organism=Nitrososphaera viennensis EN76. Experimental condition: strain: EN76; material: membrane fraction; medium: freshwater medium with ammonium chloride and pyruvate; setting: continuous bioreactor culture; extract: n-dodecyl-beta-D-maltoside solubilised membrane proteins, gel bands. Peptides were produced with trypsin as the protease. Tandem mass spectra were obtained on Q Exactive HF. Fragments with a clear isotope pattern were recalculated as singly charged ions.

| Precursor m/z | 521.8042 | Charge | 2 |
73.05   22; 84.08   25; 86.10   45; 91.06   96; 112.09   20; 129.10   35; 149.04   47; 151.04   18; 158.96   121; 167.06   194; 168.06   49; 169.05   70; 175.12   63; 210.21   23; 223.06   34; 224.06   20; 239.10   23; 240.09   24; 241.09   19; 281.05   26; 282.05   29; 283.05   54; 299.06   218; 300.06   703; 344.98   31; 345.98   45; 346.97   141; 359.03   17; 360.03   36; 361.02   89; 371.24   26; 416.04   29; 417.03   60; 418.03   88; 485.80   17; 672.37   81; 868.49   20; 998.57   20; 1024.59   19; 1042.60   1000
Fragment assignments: 86.10 (immonium L/I); 112.09 (immonium R-NH3); 175.12 (y1); 371.24 (b3); 672.37 (y6); 868.49 (b8); 1042.60 (parent)
Assignment: ITRPVATER
Probability: 0.90
Chemical formula: C44H79N15O14
Mass error: +0.7 ppm
Matched intensity: 34%
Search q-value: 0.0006
Source protein: TatA subunit of twin-arginine targeting system (tatA1, A0A060HQM0)
Position in protein: 77-85
Organism: Nitrososphaera viennensis